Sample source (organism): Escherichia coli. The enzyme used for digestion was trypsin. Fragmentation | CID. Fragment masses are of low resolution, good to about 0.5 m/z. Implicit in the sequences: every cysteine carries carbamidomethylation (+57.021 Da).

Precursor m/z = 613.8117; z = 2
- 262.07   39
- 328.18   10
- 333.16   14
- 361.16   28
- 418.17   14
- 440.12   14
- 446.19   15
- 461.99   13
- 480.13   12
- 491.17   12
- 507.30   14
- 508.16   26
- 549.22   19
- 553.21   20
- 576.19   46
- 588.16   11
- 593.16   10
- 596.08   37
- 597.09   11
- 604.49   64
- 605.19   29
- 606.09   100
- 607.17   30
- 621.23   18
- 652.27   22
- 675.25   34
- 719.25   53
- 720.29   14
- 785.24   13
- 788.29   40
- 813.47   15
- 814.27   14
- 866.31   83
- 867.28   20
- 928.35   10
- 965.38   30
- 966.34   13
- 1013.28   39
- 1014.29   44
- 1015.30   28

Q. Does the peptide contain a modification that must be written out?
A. No, nothing to report.

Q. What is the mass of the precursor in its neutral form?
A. 1225.609 Da, i.e. (m/z − 1.00728) × 2.

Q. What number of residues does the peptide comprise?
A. Its length is 11 residues.

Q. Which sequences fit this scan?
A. FNVFIGTDSAR
Probability correct: 0.99
Alternatives: none found

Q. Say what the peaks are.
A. 262.07 b2, 333.16 y3 or a3, 361.16 b3, 480.13 a4, 491.17 b4-NH3, 508.16 b4, 549.22 y5, 588.16 y6-H2O, 604.49 prec-H2O++, 606.09 y6, 607.17 y6 isotope, 621.23 b5, 719.25 y7, 720.29 y7 isotope, 866.31 y8, 867.28 y8 isotope, 965.38 y9, 966.34 y9 isotope

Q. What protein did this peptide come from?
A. Periplasmic beta-glucosidase (bglX, P33363), residues 746 to 756.

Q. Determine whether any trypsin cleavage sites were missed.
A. There are none.

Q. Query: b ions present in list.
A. b2, b3, b4 and b5.